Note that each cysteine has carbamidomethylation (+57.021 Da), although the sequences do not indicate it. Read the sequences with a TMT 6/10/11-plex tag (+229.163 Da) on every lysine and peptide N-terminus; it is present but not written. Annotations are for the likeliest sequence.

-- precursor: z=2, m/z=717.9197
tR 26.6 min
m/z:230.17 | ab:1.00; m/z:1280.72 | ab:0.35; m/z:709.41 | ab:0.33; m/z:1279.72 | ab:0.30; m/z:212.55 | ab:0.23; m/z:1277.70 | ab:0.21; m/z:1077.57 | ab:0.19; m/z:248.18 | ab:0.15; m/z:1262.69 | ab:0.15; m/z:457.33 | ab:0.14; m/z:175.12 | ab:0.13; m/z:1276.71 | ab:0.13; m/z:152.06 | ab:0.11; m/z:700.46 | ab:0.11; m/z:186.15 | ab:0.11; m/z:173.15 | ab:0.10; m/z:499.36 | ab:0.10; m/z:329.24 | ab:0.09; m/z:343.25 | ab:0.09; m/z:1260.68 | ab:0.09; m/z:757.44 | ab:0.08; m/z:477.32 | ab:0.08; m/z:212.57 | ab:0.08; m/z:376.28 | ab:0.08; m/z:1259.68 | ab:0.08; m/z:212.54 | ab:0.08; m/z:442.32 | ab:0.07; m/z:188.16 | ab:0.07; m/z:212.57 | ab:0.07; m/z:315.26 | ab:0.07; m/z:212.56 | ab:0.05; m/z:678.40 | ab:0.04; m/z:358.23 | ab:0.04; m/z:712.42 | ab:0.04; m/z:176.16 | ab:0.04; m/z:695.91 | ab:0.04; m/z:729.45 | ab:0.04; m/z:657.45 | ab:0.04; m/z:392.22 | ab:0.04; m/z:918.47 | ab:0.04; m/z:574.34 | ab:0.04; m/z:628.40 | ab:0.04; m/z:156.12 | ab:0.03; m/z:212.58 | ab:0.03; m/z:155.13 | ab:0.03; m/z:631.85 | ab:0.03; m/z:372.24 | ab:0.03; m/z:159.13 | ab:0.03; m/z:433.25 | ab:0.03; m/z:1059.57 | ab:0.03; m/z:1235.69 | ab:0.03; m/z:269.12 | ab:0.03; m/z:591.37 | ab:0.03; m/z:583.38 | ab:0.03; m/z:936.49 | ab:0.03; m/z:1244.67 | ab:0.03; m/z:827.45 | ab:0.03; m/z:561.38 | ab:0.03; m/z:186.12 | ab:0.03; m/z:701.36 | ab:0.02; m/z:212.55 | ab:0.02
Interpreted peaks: 376.28 [y1 +K], 477.32 [y2 +T], 591.37 [y3 +N], 678.40 [y4 +S], 936.49 [y6 +EE], 343.25 [b1 +I], 499.36 [b2 +R], 628.40 [b3 +E], 757.44 [b4 +E], 1059.57 [b7 +SNT], 574.34 [y3-NH3], 918.47 [y6-H2O], 827.45 [b5-NH3], 315.26 [a1], 729.45 [a4], 709.41 [prec-NH3++], 230.17 [tag ion]
Assignment: IREESNTK
Chance of being right: 99%
Close rivals: none close
Modifications: only the fixed ones
Molecular formula: C55[13C]8H109N15[15N]2O20
Mass error: +0.3 ppm
Intensity explained: 36%
Backbone bonds with an ion: 7 of 7
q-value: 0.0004
Taxon: Mus musculus
Stretches of unproven order: none

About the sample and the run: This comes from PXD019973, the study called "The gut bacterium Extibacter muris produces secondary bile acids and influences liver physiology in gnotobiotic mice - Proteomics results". This sample is of Mus musculus origin. The digestion used trypsin. Tandem mass spectra were obtained on Q Exactive HF.